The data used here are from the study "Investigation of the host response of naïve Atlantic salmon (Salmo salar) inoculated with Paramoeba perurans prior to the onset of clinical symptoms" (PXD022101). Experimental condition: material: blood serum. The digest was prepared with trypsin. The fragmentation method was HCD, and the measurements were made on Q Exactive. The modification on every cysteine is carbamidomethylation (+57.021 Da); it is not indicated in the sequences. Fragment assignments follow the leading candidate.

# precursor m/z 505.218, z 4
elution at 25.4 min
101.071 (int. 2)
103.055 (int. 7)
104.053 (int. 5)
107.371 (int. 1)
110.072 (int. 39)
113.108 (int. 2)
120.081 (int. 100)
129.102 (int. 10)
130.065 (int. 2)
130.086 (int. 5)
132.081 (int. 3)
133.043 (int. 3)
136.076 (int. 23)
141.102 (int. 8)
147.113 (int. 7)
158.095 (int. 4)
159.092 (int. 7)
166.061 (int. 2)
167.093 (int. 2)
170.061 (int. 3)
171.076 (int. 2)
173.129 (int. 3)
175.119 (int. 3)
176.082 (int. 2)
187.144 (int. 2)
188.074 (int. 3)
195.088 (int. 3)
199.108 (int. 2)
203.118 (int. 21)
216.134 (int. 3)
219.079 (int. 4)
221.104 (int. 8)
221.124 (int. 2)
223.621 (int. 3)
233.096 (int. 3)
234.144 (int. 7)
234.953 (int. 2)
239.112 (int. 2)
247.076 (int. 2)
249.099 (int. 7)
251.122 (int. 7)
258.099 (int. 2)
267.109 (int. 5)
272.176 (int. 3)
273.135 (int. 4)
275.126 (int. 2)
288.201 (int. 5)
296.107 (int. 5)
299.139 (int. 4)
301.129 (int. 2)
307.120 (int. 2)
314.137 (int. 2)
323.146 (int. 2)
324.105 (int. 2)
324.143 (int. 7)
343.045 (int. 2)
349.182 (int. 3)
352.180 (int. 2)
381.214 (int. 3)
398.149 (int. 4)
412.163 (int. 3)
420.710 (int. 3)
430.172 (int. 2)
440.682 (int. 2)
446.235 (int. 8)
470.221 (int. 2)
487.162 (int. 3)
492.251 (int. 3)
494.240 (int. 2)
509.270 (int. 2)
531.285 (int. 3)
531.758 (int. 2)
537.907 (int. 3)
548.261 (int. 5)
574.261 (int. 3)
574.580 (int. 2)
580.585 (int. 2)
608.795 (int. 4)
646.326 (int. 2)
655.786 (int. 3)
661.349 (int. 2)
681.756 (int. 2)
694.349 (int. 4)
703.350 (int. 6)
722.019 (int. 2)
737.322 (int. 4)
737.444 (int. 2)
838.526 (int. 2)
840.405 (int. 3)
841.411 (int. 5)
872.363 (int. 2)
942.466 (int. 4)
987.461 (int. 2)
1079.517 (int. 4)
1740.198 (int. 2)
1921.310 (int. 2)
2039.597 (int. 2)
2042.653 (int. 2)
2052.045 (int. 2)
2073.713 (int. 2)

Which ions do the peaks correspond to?
101.071 is imm(Q); 104.053 is imm(M); 110.072 is imm(H); 120.081 is imm(F); 129.102 is y1-H2O; 130.086 is y1-NH3; 133.043 is imm(C(cam)); 136.076 is imm(Y); 147.113 is y1; 167.093 is HG-CO internal; 195.088 is HG internal; 216.134 is y2-H2O; 234.144 is y2; 239.112 is EH-CO internal; 249.099 is EH-H2O internal; 251.122 is a2; 267.109 is EH internal; 273.135 is HY-CO internal; 301.129 is HY internal; 323.146 is GHQ internal; 352.180 is y6^2; 381.214 is y3; 398.149 is MEH internal; 412.163 is EHY-H2O internal; 420.710 is y7^2; 430.172 is EHY internal; 487.162 is YYC internal; 492.251 is y4-NH3; 494.240 is y8^2; 509.270 is y4; 574.261 is y9^2; 580.585 is y13^3; 646.326 is y5; 655.786 is y10^2; 703.350 is y6; 737.322 is y11^2; 840.405 is y7; 987.461 is y8

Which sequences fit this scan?
FMEHYYCFHGHQFSK [99%]

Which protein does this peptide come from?
Hemopexin (hpxa, A0A1S3PQV6), residues 207 to 221.

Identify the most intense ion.
The ion imm(F) accounts for m/z 120.081: the immonium ion of phenylalanine.